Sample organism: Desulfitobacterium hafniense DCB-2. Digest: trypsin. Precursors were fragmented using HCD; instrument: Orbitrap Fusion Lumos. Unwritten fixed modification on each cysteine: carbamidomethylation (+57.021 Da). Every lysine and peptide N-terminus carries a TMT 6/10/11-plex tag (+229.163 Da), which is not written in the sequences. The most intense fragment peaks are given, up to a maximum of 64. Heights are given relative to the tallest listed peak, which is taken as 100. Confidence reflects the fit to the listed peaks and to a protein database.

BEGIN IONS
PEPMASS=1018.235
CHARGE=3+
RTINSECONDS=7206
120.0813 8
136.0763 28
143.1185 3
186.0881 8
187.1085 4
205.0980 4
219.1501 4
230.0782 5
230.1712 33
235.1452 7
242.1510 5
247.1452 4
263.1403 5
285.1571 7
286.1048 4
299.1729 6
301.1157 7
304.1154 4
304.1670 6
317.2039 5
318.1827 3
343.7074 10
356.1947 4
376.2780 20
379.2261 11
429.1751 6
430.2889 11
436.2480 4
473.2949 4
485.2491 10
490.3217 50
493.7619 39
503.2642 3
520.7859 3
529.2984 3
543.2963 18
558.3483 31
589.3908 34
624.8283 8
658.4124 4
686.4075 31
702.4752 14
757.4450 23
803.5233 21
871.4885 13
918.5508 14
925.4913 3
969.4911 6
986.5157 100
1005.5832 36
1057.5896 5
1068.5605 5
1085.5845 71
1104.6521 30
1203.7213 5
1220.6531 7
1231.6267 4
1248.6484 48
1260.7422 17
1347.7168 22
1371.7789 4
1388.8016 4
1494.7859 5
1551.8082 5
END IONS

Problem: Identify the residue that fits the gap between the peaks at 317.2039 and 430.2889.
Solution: A residue mass of 113.0841, that of leucine or isoleucine (L/I), matches the observed gap of 113.0850.

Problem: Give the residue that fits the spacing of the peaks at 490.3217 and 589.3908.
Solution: The gap amounts to 99.0691; the matching residue is valine (V) at residue mass 99.0684.

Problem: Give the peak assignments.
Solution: 376.2780 [y1 +K] | 490.3217 [y2 +N] | 589.3908 [y3 +V] | 702.4752 [y4 +L] | 803.5233 [y5 +T] | 918.5508 [y6 +D] | 1005.5832 [y7 +S] | 1104.6521 [y8 +V] | 1203.7213 [y9 +V] | 1260.7422 [y10 +G] | 1388.8016 [y11 +Q] | 317.2039 [b1 +S] | 430.2889 [b2 +L] | 558.3483 [b3 +Q] | 686.4075 [b4 +Q] | 757.4450 [b5 +A] | 871.4885 [b6 +N] | 986.5157 [b7 +D] | 1085.5845 [b8 +V] | 1248.6484 [b9 +Y] | 1347.7168 [b10 +V] | 1494.7859 [b11 +F] | 1551.8082 [b12 +G] | 473.2949 [y2-NH3] | 1371.7789 [y11-NH3] | 969.4911 [b7-NH3] | 1068.5605 [b8-NH3] | 1231.6267 [b9-NH3] | 658.4124 [a4] | 1057.5896 [a8] | 1220.6531 [a9] | 186.0881 [internal AN] | 187.1085 [internal VS] | 205.0980 [internal FG] | 219.1501 [internal VF-CO] | 230.0782 [internal ND] | 235.1452 [internal VY-CO] | 242.1510 [internal LQ] | 247.1452 [internal VF] | 263.1403 [internal VY] | 285.1571 [internal QGV] | 286.1048 [internal SDT-H2O] | 299.1729 [internal GLQ] | 301.1157 [internal AND] | 304.1154 [internal SDT] | 304.1670 [internal VFG] | 318.1827 [internal FGL] | 356.1947 [internal GLQG] | 429.1751 [internal QAND] | 120.0813 [imm. F] | 136.0763 [imm. Y] | 230.1712 [tag ion]

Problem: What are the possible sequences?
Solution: SLQQANDVYVFGLQGVVSDTLVNK
Confidence: almost certain, 99%
Other possibilities: none in contention

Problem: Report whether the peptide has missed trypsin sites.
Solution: There are none.

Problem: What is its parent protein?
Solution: Ig domain protein group 2 domain protein (Dhaf_4476, B8FWI0), residues 543 to 566.